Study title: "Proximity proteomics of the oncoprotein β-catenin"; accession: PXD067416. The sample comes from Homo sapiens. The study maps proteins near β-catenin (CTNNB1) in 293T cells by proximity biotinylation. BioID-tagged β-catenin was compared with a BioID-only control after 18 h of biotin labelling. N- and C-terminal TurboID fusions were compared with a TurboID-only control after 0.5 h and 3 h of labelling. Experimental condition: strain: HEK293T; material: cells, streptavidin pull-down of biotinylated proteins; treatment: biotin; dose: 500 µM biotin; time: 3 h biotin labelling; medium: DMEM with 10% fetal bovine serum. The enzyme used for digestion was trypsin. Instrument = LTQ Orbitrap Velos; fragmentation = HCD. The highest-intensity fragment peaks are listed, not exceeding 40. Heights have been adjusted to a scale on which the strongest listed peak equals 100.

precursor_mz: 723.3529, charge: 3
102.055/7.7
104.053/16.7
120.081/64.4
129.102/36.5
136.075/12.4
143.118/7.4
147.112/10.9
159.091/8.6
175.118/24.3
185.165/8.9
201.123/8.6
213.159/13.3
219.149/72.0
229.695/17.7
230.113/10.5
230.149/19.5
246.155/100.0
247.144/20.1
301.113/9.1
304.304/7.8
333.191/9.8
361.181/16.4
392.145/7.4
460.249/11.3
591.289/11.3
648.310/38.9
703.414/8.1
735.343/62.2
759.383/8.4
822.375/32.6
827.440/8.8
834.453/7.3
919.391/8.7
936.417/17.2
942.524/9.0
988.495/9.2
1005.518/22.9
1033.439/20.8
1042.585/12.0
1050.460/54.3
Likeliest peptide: FVTKINMNGINNSSGMVDAR
Reliability: 90%
Elemental formula: C90H150N28O30S2
Precursor error: -6.7 ppm
Matched intensity: 76%
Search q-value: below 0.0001
Taxon: Homo sapiens
Order not shown by the fragments: F1-V2, T3-N6, N8-G9
Annotation:
246.155 y2
219.149 a2
120.081 Imm-F
735.343 y7
1050.460 y10
648.310 y6
822.375 y8
175.118 y1
1005.518 b9
1033.439 y10-NH3
247.144 b2
230.149 int(TK)
936.417 y9
104.053 Imm-M
361.181 y3
460.249 y4
591.289 y5
988.495 b9-NH3
919.391 y9-NH3
201.123 int(VT)
703.414 b6
834.453 b7